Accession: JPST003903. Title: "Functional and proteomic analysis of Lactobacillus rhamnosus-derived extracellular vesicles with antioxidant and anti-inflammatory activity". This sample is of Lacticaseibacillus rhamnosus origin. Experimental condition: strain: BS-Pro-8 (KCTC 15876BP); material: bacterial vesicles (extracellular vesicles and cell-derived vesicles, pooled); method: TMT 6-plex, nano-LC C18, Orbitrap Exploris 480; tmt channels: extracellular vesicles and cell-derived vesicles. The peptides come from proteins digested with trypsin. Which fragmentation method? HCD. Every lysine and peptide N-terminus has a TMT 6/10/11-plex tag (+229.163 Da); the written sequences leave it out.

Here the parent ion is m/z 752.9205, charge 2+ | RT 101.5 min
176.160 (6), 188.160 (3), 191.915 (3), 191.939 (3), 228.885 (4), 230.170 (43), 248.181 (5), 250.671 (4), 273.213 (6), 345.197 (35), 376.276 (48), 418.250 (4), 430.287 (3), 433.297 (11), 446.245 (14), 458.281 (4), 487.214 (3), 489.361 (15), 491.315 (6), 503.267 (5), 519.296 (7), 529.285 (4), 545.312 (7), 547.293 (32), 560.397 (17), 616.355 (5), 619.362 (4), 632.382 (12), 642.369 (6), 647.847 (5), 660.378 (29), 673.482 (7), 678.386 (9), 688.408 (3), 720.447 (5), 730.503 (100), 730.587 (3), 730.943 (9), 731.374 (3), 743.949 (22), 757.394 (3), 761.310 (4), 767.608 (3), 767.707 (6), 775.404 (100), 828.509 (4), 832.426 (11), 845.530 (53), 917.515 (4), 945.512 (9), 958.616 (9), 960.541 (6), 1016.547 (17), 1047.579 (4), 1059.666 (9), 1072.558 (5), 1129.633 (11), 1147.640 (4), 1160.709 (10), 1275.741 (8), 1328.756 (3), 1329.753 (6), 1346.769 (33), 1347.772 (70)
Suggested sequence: DISPLMADGK (confidence 0.90)
PTMs: only the fixed ones
Chemical formula: C60[13C]8H115N13[15N]2O20S
Error: -7.2 ppm
Backbone bonds with an ion: 7 of 9
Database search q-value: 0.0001
Organism: Lacticaseibacillus rhamnosus
Observed mass: 1503.826 Da
Ion assignments: 376.276 -> y1, 230.170 -> tag ion, 345.197 -> b1, 433.297 -> y2, 545.312 -> b3, 960.541 -> y7, 642.369 -> b4, 1072.558 -> b8, 619.362 -> y4, 458.281 -> b2, 1047.579 -> y8, 430.287 -> a2